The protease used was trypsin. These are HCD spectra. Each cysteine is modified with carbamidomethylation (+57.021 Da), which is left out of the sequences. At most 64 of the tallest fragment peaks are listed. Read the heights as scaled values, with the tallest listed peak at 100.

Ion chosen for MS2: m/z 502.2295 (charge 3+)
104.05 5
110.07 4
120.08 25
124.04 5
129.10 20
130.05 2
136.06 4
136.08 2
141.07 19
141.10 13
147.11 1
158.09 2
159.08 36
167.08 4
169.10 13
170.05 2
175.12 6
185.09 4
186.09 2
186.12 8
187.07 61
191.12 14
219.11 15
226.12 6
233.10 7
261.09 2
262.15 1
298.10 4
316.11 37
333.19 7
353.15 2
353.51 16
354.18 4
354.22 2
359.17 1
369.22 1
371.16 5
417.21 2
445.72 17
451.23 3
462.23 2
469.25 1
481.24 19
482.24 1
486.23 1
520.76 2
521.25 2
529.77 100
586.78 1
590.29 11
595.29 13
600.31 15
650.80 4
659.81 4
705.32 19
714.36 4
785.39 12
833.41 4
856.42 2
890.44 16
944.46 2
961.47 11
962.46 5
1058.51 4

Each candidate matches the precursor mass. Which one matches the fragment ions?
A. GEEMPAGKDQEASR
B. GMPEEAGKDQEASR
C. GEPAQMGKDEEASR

GEEMPAGKDQEASR, labeled A.

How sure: secure
Matched peaks: 104.05 = imm(M), 141.10 = internal-PA-CO, 158.09 = y1-NH3+, 159.08 = a2+, 169.10 = internal-PA, 175.12 = y1+, 186.12 = internal-GK, 187.07 = b2+, 226.12 = internal-PAG, 233.10 = internal-EM-CO, 261.09 = internal-EM, 262.15 = y2+, 298.10 = b3-H2O+, 316.11 = b3+, 333.19 = y3+, 354.22 = internal-PAGK, 417.21 = y7++, 445.72 = y8++, 462.23 = y4+, 469.25 = internal-PAGKD, 481.24 = y9++, 520.76 = y10-H2O++, 521.25 = y10-NH3++, 529.77 = y10++, 586.78 = y11-NH3++, 590.29 = y5+, 595.29 = y11++, 650.80 = y12-H2O++, 659.81 = y12++, 705.32 = y6+, 833.41 = y7+, 890.44 = y8+, 961.47 = y9+